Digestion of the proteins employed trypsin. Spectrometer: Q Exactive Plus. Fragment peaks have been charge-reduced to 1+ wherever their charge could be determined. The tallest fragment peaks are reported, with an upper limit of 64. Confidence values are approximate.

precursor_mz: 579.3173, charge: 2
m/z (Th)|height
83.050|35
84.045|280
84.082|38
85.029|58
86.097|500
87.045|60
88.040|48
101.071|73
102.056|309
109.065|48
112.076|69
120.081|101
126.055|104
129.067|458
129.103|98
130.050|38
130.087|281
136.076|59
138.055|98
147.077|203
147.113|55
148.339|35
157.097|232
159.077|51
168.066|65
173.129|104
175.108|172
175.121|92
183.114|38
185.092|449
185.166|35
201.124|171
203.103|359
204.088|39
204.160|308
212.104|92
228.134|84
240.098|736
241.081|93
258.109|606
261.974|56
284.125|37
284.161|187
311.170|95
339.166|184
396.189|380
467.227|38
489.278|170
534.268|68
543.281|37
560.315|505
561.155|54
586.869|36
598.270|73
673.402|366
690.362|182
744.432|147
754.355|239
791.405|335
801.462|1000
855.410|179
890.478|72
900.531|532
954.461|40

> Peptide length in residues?
11 amino acid residues.

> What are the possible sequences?
EQVGAIASNIR (confidence 0.99)

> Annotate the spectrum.
m/z 175.121: y1 +R
m/z 489.278: y4 +SNI
m/z 560.315: y5 +A
m/z 673.402: y6 +I
m/z 744.432: y7 +A
m/z 801.462: y8 +G
m/z 900.531: y9 +V
m/z 258.109: b2 +EQ
m/z 240.098: b2-18
m/z 241.081: b2-17
m/z 339.166: b3-18
m/z 396.189: b4-18
m/z 467.227: b5-18
m/z 102.056: a1
m/z 129.067: internal GA
m/z 129.103: internal VG-28
m/z 157.097: internal VG
m/z 159.077: internal AS
m/z 228.134: internal QV
m/z 84.045: immonium E-18
m/z 86.097: immonium L/I
m/z 101.071: immonium Q

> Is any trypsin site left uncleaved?
No site was missed.

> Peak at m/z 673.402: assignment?
m/z 673.402: y6, the last 6 residues (IASNIR), charge 1+.

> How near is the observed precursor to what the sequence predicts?
A theoretical m/z of 579.3173 puts the error at 0.0 ppm.